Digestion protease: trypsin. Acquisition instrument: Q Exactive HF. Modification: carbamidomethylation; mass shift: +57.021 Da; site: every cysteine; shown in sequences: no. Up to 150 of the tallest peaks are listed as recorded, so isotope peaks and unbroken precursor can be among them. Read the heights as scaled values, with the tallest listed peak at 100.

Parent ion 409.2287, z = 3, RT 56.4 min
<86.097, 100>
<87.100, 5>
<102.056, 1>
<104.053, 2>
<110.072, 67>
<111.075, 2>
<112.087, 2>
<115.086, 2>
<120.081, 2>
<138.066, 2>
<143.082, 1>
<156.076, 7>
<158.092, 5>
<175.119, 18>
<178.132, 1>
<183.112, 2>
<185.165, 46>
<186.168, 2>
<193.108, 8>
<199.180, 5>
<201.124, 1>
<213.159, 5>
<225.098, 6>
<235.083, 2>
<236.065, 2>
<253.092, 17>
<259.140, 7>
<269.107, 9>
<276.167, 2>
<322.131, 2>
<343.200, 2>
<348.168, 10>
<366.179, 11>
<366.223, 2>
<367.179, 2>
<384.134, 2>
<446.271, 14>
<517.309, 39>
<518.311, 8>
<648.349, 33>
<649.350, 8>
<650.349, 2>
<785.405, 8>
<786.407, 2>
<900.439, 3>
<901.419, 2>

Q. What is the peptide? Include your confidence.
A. VILDHMAGLTR
Match probability: 99%

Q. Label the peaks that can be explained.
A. 86.097: imm(L/I); 87.100: imm(L/I) iso1; 104.053: imm(M); 110.072: imm(H); 111.075: imm(H) iso1; 112.087: imm(R-NH3); 158.092: y1-NH3; 175.119: y1; 185.165: a2; 186.168: a2 iso1; 213.159: b2; 225.098: int. DH-CO; 253.092: int. DH; 259.140: y2-NH3; 269.107: int. HM; 276.167: y2; 343.200: int. AGLT; 366.179: int. LDH; 367.179: int. LDH iso1; 384.134: int. DHM; 446.271: y4; 517.309: y5; 518.311: y5 iso1; 648.349: y6; 649.350: y6 iso1; 650.349: y6 iso2; 785.405: y7; 786.407: y7 iso1; 900.439: y8

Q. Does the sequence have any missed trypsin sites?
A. None present.